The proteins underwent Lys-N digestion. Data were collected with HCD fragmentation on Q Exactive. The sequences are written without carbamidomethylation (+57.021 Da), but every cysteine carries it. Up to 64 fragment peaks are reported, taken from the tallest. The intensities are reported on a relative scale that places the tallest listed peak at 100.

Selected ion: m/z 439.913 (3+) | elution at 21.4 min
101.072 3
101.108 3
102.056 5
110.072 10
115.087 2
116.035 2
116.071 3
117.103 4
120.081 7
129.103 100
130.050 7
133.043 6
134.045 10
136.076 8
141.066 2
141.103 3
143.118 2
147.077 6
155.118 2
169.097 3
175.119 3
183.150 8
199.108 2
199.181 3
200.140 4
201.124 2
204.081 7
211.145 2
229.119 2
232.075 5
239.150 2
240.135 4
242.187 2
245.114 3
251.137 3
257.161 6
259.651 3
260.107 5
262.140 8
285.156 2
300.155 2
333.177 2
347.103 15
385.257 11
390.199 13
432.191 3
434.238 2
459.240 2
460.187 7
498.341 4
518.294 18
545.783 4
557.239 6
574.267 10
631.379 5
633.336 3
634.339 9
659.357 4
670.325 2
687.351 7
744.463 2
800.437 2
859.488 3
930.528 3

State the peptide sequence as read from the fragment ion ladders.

The precursor m/z of 439.913 at charge 3+ translates to a neutral mass of 1316.717 Da.

Reading from the C-terminal end, the y series starts at water plus a proton (19.018):
y1 134.045: +115.027 = D
y2 262.140: +128.095 = K
y3 333.177: +71.037 = A
y4 390.199: +57.022 = G
y5 518.294: +128.095 = K
y6 631.379: +113.085 = L/I
y7 744.463: +113.084 = L/I
y8 859.488: +115.025 = D
y9 930.528: +71.040 = A
Beyond the last y ion, up to the whole peptide (MH+): 387.20 = an unresolved gap

b series from the N-terminal end, starting value H+ (1.007):
b ion 459.240: +458.233 = an unresolved gap
b ion 574.267: +115.027 = D
b ion 687.351: +113.084 = L/I
b ion 800.437: +113.086 = L/I

These singly charged ions give only part of the sequence: (387.20 Da)ADLLKGAKD. Leu and Ile weigh the same, so both are written L.

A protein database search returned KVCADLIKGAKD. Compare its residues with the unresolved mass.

Gap 387.20 -> KVC(+57.02) (387.194)
Peptide mass: 1316.712 Da (calculated).

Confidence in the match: confident
Identified fragments:
mz,ion
518.294,y5
347.103,int. CAD
390.199,y4
385.257,int. KGAK
574.267,b5
134.045,y1
262.140,y2
687.351,b6
460.187,int. CADL
557.239,b5-17
257.161,int. KGA
133.043,C(cam) immonium
631.379,y6
545.783,y10^2+
659.357,a6
930.528,y9
101.108,a1
859.488,y8
245.114,y2-17
259.651,y5^2+
251.137,y5-17^2+
670.325,b6-17
116.035,y1-18
333.177,y3
300.155,int. ADL
459.240,b4
211.145,b2-17
744.463,y7
800.437,b7
434.238,precursor-17^3+